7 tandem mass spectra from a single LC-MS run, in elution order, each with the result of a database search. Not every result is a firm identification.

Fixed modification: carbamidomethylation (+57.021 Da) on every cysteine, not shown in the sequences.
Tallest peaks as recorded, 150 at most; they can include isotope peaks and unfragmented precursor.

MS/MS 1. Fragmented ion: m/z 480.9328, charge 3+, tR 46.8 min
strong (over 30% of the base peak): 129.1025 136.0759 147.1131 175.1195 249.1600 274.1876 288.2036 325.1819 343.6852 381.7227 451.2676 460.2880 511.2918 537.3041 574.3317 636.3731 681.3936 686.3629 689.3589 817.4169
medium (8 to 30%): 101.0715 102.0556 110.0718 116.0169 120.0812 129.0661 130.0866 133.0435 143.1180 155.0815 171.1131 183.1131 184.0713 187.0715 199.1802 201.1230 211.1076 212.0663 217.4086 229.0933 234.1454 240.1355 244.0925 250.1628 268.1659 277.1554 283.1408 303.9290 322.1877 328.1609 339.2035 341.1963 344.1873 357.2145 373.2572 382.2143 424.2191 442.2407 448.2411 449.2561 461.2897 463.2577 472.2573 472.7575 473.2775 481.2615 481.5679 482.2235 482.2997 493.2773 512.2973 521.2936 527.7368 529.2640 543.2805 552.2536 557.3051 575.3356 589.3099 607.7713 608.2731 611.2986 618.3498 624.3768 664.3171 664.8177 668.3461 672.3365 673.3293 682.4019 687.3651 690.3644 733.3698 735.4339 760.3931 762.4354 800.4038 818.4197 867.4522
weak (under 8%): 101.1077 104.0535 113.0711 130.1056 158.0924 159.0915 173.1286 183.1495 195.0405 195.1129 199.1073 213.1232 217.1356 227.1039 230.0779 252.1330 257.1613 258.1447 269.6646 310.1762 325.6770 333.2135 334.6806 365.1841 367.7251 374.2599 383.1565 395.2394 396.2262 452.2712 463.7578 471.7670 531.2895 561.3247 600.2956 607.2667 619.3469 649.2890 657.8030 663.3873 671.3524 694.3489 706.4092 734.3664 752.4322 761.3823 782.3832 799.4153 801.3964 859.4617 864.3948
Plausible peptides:
#1 DLLPNKATDQAVR (confidence 65%)
#2 DLLPNKADTQAVR (confidence 25%)
Peaks accounted for (first sequence): 175.1195 y1+, 689.3589 y6+, 681.3936 b6+, 274.1876 y2+, 672.3365 y6-NH3+, 101.0715 Q immonium, 690.3644 y6+ isotope, 201.1230 a2+, 682.4019 b6+ isotope, 473.2775 y4+, 760.3931 y7+, 341.1963 b6++, 211.1076 b2-H2O+, 158.0924 y1-NH3+, 671.3524 y6-H2O+, 752.4322 b7+, 257.1613 y2-NH3+, 663.3873 y12++, 101.1077 K immonium

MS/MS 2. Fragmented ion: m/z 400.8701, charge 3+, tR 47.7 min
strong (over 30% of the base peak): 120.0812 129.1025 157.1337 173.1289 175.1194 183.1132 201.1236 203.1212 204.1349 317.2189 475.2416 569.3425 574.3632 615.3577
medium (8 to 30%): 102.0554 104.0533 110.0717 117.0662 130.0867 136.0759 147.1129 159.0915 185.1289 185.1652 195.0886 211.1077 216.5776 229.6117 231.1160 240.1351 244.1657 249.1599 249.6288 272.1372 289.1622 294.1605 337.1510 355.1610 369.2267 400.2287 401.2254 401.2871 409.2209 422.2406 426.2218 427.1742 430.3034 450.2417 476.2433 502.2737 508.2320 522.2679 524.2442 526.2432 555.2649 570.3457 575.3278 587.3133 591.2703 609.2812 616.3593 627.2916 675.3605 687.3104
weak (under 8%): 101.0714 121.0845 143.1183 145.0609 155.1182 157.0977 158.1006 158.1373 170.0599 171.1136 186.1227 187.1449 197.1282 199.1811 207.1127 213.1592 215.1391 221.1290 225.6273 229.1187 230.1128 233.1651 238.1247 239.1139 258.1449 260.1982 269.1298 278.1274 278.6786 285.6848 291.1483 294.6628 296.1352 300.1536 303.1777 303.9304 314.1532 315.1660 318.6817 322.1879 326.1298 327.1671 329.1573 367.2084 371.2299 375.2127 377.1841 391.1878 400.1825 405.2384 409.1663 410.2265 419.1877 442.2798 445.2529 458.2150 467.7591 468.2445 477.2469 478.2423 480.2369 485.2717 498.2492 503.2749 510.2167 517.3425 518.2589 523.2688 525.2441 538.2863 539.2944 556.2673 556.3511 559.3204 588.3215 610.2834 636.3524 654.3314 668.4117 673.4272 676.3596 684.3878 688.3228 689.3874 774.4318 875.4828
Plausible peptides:
#1 MGHTVTVWNR (confidence 99%)
Modifications: none
Error: +1.3 ppm
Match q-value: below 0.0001
Peaks accounted for: 475.2416 y3+, 175.1194 y1+, 289.1622 y2+, 104.0533 M immonium, 476.2433 y3+ isotope, 609.2812 b6-H2O+, 159.0915 W immonium, 110.0717 H immonium, 229.6117 y3-NH3++, 675.3605 y5+, 627.2916 b6+, 272.1372 y2-NH3+, 526.2432 b5+, 427.1742 b4+, 508.2320 b5-H2O+, 326.1298 b3+, 458.2150 y3-NH3+, 610.2834 b6-H2O+ isotope, 875.4828 y7+, 409.1663 b4-H2O+, 477.2469 y3+ 2nd isotope, 676.3596 y5+ isotope, 230.1128 y3-NH3++ isotope, 296.1352 int GHT, 314.1532 b6++, 278.1274 int GHT-H2O, 774.4318 y6+, 498.2492 y8-NH3++, 238.1247 y3++

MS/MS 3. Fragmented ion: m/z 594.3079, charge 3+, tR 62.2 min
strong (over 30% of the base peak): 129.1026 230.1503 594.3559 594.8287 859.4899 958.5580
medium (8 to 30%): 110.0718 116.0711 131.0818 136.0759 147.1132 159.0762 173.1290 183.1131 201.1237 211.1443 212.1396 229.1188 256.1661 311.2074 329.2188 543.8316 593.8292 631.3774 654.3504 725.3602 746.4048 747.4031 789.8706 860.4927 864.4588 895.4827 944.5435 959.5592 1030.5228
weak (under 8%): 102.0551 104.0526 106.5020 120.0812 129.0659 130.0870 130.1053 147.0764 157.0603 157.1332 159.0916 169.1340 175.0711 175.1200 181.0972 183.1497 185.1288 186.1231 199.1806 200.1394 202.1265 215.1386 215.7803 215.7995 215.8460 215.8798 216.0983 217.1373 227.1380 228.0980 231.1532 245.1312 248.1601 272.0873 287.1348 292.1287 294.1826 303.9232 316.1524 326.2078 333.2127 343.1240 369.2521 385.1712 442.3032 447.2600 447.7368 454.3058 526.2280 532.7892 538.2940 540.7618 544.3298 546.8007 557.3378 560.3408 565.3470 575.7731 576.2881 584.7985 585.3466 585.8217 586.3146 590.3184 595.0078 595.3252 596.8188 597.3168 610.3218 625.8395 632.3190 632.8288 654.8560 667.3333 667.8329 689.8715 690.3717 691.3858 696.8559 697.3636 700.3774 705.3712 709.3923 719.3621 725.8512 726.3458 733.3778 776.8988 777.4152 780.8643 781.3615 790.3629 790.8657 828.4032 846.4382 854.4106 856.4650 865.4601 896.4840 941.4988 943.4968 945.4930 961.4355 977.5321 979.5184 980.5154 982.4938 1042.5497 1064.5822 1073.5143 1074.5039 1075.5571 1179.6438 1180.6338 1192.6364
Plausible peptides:
#1 LDSSAGASLSSDHVKPLP (confidence 90%)
Modifications: none
Error: +0.9 ppm
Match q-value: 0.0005
Peaks accounted for: 229.1188 b2+, 201.1237 a2+, 116.0711 y1+, 211.1443 y2-H2O+, 654.3504 y13++, 110.0718 H immonium, 979.5184 y9+, 326.2078 y3+, 654.8560 y13++ isotope, 690.3717 y14++ isotope, 689.8715 y14++, 454.3058 y4+, 538.2940 y10-NH3++, 316.1524 b3+, 776.8988 b16++, 1179.6438 y11+, 590.3184 y11++, 733.3778 y15++, 625.8395 y12++, 980.5154 y9+ isotope, 202.1265 a2+ isotope, 719.3621 b15-H2O++, 546.8007 y10++, 385.1712 b4-H2O+
Probable co-eluting peptide: SASSFVQTSFK (2+, m/z 594.80): 147.1132 y1+, 159.0762 b2+, 294.1826 y2+, 610.3218 y5+, 709.3923 y6+, 943.4968 y8+, 1030.5228 y9+

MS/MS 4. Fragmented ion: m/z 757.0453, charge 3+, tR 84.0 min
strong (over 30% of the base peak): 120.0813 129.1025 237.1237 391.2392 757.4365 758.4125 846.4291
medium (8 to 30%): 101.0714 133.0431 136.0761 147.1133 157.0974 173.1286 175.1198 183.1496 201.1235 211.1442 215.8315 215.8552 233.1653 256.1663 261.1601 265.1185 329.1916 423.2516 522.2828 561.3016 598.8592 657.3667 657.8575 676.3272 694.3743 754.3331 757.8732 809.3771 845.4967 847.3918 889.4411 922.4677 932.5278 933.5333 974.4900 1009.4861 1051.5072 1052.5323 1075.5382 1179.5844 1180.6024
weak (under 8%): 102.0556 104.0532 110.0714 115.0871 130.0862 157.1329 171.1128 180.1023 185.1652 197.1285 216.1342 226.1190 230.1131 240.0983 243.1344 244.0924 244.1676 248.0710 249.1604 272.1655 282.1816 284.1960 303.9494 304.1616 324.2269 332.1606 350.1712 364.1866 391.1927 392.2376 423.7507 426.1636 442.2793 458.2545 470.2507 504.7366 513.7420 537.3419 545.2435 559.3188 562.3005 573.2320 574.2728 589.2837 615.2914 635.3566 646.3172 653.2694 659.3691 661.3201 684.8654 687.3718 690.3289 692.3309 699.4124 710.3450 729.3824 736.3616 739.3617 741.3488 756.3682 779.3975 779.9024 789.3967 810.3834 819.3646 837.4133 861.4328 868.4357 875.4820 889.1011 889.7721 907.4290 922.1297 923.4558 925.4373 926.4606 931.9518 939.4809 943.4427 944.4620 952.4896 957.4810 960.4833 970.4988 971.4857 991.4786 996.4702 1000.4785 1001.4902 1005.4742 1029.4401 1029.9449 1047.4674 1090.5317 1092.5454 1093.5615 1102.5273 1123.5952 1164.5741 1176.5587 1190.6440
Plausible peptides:
#1 SKSTAALSGDTASCSPIIMPFK (confidence 90%)
Modifications: only the fixed ones
Error: +0.5 ppm
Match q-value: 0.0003
Peaks accounted for: 391.2392 y3+, 120.0813 F immonium, 129.1025 y1-H2O+, 845.4967 y7+, 522.2828 y4+, 932.5278 y8+, 256.1663 int AAL, 809.3771 b17-NH3++, 147.1133 y1+, 889.4411 y17-NH3++, 1179.5844 y10+, 423.2516 y7++, 1075.5382 y9-NH3+, 933.5333 y8+ isotope, 133.0431 C(cam) immonium, 635.3566 y5+, 659.3691 b7+, 1092.5454 y9+, 1090.5317 b12+, 1001.4902 b11-H2O+, 423.7507 y7++ isotope, 216.1342 b2+, 589.2837 b13++, 458.2545 y8-NH3++, 104.0532 M immonium, 130.0862 y1-NH3+, 324.2269 int PII, 729.3824 b8-NH3+

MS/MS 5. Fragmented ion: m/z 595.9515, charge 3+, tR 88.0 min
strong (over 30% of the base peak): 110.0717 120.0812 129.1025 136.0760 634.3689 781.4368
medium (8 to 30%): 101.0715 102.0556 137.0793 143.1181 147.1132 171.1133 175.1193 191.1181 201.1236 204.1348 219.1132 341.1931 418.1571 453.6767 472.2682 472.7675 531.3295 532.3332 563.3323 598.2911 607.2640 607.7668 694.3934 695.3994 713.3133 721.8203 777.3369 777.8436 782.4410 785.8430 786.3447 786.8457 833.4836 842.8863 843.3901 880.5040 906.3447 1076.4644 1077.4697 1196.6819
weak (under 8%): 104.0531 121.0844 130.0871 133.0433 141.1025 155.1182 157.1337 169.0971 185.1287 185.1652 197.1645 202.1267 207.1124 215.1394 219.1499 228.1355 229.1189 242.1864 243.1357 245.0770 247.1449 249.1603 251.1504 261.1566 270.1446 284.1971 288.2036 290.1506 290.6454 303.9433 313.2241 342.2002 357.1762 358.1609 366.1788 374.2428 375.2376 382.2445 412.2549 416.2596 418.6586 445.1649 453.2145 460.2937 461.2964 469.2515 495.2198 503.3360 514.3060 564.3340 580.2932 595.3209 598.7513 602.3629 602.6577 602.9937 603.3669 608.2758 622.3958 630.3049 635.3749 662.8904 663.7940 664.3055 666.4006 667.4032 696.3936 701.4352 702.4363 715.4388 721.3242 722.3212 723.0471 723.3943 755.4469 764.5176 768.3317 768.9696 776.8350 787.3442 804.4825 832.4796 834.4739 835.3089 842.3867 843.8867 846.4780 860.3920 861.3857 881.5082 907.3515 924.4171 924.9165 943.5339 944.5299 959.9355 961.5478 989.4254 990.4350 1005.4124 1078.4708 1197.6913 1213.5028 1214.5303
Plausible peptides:
#1 CKDMNADAVFAFQLR (confidence 99%)
Modifications: only the fixed ones
Error: -0.6 ppm
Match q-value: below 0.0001
Peaks accounted for: 120.0812 F immonium, 781.4368 y6+, 634.3689 y5+, 563.3323 y4+, 782.4410 y6+ isotope, 906.3447 b8+, 418.1571 b7++, 101.0715 Q immonium, 880.5040 y7+, 175.1193 y1+, 453.6767 b8++, 635.3749 y5+ isotope, 357.1762 int ADAV, 104.0531 M immonium, 835.3089 b7+, 121.0844 F immonium isotope, 564.3340 y4+ isotope, 1005.4124 b9+, 418.6586 b7++ isotope, 288.2036 y2+, 907.3515 b8+ isotope, 445.1649 b8-NH3++, 416.2596 y3+, 366.1788 int FAF, 881.5082 y7+ isotope, 133.0433 a1+
Probable co-eluting peptide: KLAFAYLEDLHSEFDEQHGK (4+, m/z 595.04): 147.1132 y1+, 204.1348 y2+, 242.1864 b2+, 313.2241 b3+, 341.1931 y3+, 460.2937 b4+, 469.2515 y4+, 531.3295 b5+, 598.2911 y5+, 694.3934 b6+, 860.3920 y7+, 1076.4644 y9+

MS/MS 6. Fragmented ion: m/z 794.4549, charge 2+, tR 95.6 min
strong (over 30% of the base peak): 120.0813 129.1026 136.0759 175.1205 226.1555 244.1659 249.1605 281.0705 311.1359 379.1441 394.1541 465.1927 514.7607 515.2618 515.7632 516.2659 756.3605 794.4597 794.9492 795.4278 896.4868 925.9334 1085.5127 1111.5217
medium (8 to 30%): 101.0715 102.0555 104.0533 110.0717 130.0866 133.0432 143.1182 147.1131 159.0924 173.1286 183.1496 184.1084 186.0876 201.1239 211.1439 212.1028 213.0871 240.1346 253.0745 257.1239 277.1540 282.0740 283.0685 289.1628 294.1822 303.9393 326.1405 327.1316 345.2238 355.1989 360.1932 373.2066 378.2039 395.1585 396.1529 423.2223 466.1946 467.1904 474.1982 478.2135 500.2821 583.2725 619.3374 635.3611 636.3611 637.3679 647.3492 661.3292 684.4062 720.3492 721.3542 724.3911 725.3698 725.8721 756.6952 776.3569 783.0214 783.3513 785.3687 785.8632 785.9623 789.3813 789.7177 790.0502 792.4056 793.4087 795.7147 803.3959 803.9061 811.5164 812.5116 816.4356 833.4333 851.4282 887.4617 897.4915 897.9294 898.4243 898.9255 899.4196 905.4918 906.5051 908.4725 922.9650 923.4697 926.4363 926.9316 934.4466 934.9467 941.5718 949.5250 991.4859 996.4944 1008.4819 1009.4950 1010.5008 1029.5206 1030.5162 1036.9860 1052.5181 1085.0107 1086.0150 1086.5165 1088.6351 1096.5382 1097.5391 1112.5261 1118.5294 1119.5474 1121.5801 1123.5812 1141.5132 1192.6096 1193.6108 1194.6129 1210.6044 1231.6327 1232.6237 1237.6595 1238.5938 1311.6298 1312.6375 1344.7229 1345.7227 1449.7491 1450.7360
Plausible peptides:
#1 KEELFTLQLIEPK (confidence 90%)
Modifications: none
Error: +2.1 ppm
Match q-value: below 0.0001
Peaks accounted for: 794.4597 prec++, 244.1659 y2+, 129.1026 y1-H2O+, 120.0813 F immonium, 226.1555 y2-H2O+, 500.2821 b4+, 147.1131 y1+, 355.1989 y3-H2O+, 1088.6351 y9+, 101.0715 Q immonium, 1344.7229 b11+, 647.3492 b5+, 941.5718 y8+, 130.0866 y1-NH3+, 240.1346 b2-H2O+, 373.2066 y3+, 102.0555 E immonium, 1345.7227 b11+ isotope
Probable co-eluting peptide: LYTVDYLSNMVGGR (2+, m/z 794.40): 175.1205 y1+, 277.1540 b2+, 289.1628 y3+, 378.2039 b3+, 720.3492 y7+, 833.4333 y8+, 996.4944 y9+, 1111.5217 y10+, 1311.6298 y12+

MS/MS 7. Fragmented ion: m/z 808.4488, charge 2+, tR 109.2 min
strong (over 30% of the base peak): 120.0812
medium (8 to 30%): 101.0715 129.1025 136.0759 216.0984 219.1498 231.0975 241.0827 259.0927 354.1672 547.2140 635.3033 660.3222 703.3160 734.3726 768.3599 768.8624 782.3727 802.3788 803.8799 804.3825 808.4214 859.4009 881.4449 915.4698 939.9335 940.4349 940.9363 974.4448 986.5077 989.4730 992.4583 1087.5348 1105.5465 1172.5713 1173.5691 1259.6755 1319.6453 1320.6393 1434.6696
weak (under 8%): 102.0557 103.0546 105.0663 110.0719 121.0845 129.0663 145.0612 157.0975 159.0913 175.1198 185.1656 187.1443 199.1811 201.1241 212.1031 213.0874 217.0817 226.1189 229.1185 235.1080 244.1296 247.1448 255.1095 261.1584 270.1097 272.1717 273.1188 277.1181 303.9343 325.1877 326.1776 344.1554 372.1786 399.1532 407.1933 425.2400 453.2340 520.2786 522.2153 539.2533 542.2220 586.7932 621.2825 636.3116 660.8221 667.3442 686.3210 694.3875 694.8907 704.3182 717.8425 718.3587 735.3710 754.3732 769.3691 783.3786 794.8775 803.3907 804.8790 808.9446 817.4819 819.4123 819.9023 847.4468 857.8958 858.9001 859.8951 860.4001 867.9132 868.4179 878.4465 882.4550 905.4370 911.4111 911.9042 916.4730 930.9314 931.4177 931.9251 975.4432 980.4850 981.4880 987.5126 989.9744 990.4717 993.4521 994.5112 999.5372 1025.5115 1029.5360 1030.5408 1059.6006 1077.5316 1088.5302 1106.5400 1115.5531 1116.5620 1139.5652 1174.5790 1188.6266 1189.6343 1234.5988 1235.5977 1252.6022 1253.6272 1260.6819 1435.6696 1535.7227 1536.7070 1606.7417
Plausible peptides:
#1 DIKAEELFLWVPR (confidence 99%)
Modifications: none
Error: +3.8 ppm
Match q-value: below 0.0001
Peaks accounted for: 120.0812 F immonium, 1259.6755 y10+, 121.0845 F immonium isotope, 694.3875 y11++, 102.0557 E immonium, 1188.6266 y9+, 201.1241 a2+, 272.1717 y2+, 1260.6819 y10+ isotope, 159.0913 W immonium, 1059.6006 y8+, 817.4819 y6+, 694.8907 y11++ isotope, 175.1198 y1+, 229.1185 b2+, 1189.6343 y9+ isotope

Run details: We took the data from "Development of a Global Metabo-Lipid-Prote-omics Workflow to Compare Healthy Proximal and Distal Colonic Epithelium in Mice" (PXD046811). Organism: Mus musculus. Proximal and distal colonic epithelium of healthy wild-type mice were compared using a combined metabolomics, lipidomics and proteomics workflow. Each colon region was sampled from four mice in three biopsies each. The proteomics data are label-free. Experimental condition: genotype: wild type; health: healthy. The enzyme used for digestion was trypsin. Fragmentation was carried out by HCD, with Q Exactive HF-X as the instrument.